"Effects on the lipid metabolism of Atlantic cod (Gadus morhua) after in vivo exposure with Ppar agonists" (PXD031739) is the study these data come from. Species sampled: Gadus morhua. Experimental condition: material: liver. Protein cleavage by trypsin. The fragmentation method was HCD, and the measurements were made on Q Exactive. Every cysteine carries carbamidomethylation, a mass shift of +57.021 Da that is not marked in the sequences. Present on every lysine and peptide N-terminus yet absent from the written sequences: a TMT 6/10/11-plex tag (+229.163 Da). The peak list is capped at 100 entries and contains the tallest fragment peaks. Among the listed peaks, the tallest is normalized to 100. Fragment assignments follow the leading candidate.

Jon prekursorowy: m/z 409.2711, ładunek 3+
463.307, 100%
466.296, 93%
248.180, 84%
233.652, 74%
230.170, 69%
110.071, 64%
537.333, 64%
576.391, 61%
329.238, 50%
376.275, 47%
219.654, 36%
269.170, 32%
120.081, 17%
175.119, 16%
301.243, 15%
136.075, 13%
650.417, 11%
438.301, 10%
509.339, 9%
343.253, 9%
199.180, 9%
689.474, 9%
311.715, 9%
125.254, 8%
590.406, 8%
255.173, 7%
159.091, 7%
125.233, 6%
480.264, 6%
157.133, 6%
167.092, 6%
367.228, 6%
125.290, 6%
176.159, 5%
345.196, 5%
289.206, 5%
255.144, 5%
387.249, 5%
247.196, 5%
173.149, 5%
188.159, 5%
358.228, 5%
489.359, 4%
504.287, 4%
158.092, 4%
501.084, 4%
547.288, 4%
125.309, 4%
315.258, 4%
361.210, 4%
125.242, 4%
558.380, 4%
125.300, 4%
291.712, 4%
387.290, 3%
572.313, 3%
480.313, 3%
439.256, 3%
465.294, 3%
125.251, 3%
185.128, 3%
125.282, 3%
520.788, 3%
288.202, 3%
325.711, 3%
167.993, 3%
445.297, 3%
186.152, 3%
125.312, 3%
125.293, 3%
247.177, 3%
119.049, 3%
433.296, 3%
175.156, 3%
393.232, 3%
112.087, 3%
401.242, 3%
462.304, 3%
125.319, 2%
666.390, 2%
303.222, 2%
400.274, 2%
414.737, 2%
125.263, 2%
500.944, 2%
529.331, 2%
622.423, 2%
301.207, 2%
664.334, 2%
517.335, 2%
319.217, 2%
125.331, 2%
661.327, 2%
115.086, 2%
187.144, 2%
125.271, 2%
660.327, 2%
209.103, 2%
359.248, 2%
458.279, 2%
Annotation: 376.28 = y1 +K; 463.31 = y2 +S; 576.39 = y3 +L; 689.47 = y4 +L; 329.24 = b1 +V; 466.30 = b2 +H; 233.65 = b2^2+; 537.33 = b3 +A; 269.17 = b3^2+; 650.42 = b4 +L; 325.71 = b4^2+; 359.25 = y1-NH3; 445.30 = y2-H2O; 558.38 = y3-H2O; 301.24 = a1; 438.30 = a2; 509.34 = a3; 622.42 = a4; 157.13 = int AL-CO; 185.13 = int AL; 209.10 = int HA; 110.07 = imm. H; 230.17 = cleaved tag
ID: VHALLSK
Assignment confidence: 99%
Mods: only the fixed ones | Chemical formula: C51[13C]8H102N12[15N]2O13 | Calculated monoisotopic mass: 1224.7960 Da | Precursor error: -3.7 ppm | Share of listed intensity explained: 62% | Bonds covered: 6 of 6 | Protein: Acetylserotonin O-methyltransferase-like (ASMTL, A0A8C5CV78) | Position in protein: 594-600 | Measured neutral mass: 1224.791 Da | Order not fixed by the main ion series: none